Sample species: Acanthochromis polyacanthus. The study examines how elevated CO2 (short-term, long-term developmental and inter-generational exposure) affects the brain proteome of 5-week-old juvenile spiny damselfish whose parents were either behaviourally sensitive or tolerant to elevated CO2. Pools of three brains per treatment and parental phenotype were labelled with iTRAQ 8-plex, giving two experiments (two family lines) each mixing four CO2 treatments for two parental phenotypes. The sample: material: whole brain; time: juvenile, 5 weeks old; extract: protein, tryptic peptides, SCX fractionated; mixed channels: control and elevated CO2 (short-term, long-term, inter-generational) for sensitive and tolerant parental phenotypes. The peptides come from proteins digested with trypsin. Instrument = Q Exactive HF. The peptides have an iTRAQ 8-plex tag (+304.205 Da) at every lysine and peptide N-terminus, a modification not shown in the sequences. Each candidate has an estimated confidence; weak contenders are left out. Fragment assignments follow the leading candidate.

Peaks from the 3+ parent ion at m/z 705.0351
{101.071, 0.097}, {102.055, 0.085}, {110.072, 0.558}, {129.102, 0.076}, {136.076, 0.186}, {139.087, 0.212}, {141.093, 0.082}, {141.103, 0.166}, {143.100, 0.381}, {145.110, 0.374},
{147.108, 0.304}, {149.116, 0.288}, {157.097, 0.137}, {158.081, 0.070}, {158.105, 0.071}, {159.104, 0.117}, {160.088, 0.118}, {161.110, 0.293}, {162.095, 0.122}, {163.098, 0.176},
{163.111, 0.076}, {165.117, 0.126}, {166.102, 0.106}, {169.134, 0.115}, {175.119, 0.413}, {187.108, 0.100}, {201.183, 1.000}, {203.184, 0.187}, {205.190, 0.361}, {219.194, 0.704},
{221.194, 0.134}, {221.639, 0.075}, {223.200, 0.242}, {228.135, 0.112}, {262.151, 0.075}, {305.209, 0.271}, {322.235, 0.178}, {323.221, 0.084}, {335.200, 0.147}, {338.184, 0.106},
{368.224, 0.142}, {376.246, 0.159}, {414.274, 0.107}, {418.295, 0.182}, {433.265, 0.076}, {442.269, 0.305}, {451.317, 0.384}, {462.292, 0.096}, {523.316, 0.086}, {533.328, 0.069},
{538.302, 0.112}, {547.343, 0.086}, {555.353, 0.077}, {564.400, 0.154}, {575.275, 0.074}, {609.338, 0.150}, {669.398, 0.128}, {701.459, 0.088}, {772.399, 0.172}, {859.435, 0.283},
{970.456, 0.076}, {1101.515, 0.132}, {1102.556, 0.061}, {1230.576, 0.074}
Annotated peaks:
y1 +R	175.12
y2 +Y	338.18
y4 +TV	538.30
y5 +A	609.34
y6 +Y	772.40
y7 +S	859.44
y9 +NQ	1101.52
y10 +E	1230.58
b1 +H	442.27
b1++	221.64
b2 +L	555.35
b3 +N	669.40
b3++	335.20
y8-NH3	970.46
b5-H2O++	433.27
a1	414.27
imm Q	101.07
imm E	102.06
imm H	110.07
imm Y	136.08
Candidate peptides:
  HLNLTENQSYATVYR 0.99
Elemental formula: C86[13C]7H145N26[15N]O29 | Backbone bonds with an ion: 11 of 14 | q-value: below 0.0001 | Order not shown by the fragments: L4-T5, N7-Q8, T12-V13